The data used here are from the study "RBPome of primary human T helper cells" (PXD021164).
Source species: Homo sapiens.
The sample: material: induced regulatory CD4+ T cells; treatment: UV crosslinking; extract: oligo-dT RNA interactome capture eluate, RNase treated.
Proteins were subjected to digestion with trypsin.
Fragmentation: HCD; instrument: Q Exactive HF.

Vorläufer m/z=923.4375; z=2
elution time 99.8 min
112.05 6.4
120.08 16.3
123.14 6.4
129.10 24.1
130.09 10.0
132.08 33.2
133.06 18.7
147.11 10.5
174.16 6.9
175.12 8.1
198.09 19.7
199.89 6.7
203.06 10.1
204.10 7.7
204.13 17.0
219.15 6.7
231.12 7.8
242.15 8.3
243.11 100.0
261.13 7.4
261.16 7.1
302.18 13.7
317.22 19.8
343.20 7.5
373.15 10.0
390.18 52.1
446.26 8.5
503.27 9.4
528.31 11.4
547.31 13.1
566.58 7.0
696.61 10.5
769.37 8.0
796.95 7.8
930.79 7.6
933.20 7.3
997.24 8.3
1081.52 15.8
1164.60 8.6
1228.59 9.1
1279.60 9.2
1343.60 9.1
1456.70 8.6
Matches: {"[Carbamidomethyl]-GQFLDFSTM[Oxidation]QATELGK": "70%"}
Measured neutral mass: 1844.860 Da
Identified fragments:
m/z 120.08: F immonium
m/z 129.10: y1-H2O+
m/z 130.09: y1-NH3+
m/z 147.11: y1+
m/z 204.13: y2+
m/z 243.11: b2+
m/z 317.22: y3+
m/z 373.15: b3-NH3+
m/z 390.18: b3+
m/z 446.26: y4+
m/z 503.27: b4+
m/z 547.31: y5+
m/z 1081.52: y10+
m/z 1228.59: y11+
m/z 1343.60: y12+
m/z 1456.70: y13+